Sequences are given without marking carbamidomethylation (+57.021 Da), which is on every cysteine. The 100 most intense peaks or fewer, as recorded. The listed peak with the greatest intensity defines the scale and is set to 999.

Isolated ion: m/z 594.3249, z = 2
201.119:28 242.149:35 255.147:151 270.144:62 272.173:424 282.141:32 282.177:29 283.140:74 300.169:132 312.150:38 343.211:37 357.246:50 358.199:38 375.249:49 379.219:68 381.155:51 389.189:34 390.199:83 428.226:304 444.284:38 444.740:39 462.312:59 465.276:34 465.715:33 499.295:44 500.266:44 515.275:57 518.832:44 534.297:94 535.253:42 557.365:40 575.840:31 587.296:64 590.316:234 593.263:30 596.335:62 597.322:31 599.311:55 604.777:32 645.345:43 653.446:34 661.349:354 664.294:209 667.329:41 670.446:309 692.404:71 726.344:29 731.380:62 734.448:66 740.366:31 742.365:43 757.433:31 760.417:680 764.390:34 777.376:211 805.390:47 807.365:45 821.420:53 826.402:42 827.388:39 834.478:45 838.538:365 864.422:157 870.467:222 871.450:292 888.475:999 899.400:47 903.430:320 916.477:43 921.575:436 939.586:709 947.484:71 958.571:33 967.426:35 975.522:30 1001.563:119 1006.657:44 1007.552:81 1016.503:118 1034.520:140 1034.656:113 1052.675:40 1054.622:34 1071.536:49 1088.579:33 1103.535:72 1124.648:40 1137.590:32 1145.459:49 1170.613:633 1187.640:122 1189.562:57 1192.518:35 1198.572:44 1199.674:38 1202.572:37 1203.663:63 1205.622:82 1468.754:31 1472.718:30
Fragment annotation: 390.199 y3 +NEK, 590.316 y5 +SL, 661.349 y6 +A, 760.417 y7 +V, 888.475 y8 +Q, 444.740 y8(2+), 1001.563 y9 +I, 300.169 b2 +WI, 428.226 b3 +Q, 870.467 y8-H2O, 871.450 y8-NH3, 272.173 a2, 1187.640 precursor
Best match: WIQVASLNEK
Chance of being right: 0.99
Lower-ranked matches: n/a
Modified residues: none; Calculated mass: 1186.6346 Da; Explained intensity: 36%; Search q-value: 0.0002; Protein's organism: Mus musculus; Observed mass: 1186.635 Da

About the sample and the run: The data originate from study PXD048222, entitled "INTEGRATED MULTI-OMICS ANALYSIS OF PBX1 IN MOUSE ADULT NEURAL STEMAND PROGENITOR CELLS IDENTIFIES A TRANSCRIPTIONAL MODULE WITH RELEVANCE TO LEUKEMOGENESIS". Sample origin: Mus musculus. Protease used: trypsin. These spectra were measured on timsTOF Pro 2. Where isotope peaks gave a fragment's charge, it was converted to its singly charged m/z.